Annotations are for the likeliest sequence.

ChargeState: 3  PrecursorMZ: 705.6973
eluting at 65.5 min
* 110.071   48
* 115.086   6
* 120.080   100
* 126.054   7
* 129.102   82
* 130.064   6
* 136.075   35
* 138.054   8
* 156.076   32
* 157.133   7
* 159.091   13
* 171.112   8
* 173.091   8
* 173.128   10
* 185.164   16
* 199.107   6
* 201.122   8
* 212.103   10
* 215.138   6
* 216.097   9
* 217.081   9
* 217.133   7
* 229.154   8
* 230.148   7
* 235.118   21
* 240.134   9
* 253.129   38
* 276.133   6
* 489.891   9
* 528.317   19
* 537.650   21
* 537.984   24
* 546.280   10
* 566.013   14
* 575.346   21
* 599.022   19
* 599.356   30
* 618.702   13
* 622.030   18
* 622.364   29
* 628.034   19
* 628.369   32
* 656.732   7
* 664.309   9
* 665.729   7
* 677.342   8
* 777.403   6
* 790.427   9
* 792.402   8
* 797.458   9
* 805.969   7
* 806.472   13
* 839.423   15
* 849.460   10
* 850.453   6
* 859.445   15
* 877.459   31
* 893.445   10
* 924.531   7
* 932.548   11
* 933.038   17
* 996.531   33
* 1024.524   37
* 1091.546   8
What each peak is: {"110.07": "immonium H", "120.08": "immonium F", "136.08": "immonium Y", "156.08": "y1", "215.14": "a2", "235.12": "y2-H2O", "253.13": "y2", "546.28": "y9++", "664.31": "y5", "677.34": "b5", "790.43": "b6", "792.40": "y6", "849.46": "a7", "859.45": "b7-H2O", "877.46": "b7", "893.45": "y7", "996.53": "a8", "1024.52": "b8", "1091.55": "y9"}
Likeliest peptide: LERMFLSFPTTKTYFPH (prob. 0.99)
Theoretical neutral mass: 2114.0659 Da
Bonds covered: 9 of 16

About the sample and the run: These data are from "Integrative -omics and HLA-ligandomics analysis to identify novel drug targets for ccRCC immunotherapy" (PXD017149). The biological material was derived from Homo sapiens. Experimental condition: material: tumor tissue; clinical group: clear cell renal cell carcinoma; extract: HLA class II peptides (Tü39 and L243 immunoprecipitation). A protease was not used on the sample before the peptides were measured. The instrument in this experiment was LTQ Orbitrap; ions were fragmented by HCD.